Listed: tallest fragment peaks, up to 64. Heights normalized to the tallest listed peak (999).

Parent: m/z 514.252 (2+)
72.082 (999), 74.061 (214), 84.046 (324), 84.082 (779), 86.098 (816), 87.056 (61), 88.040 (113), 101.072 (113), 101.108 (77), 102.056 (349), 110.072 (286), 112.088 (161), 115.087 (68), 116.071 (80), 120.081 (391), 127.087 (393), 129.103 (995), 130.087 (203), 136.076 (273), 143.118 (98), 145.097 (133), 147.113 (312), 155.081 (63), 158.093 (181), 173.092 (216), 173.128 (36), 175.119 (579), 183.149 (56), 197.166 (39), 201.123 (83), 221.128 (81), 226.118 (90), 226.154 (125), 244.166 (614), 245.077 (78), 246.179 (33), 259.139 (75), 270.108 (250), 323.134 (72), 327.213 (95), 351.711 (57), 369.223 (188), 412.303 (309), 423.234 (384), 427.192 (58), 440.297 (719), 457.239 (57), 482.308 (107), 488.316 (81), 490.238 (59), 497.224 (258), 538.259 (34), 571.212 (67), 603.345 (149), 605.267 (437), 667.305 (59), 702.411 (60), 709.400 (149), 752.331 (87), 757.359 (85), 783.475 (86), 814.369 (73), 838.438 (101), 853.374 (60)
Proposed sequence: (cam)-RFEDFTR
Est. probability: 70%
Ions assigned: 175.119 -> y1, 605.267 -> b4, 120.081 -> immonium F, 423.234 -> y3, 102.056 -> immonium E, 158.093 -> y1-NH3, 112.088 -> immonium R-NH3, 752.331 -> b5, 259.139 -> y2-NH3, 814.369 -> y6, 853.374 -> b6, 490.238 -> b3, 667.305 -> y5, 427.192 -> b6++, 538.259 -> y4

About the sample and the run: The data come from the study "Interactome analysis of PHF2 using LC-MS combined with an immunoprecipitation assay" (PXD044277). Organism of origin: Homo sapiens. The study seeks proteins that interact with the histone demethylase PHF2 in liver cancer cells. HepG2 cells expressing Flag/SBP-tagged PHF2 were lysed, and PHF2 complexes were pulled down with either anti-Flag or streptavidin affinity beads, then identified by LC-MS/MS. Experimental condition: strain: HepG2; material: cells; genotype: overexpression of Flag/SBP-tagged PHF2; extract: streptavidin affinity pull-down; treatment: bait: Flag/SBP-PHF2. For digestion, trypsin was used. Acquisition details: instrument Q Exactive, fragmentation HCD.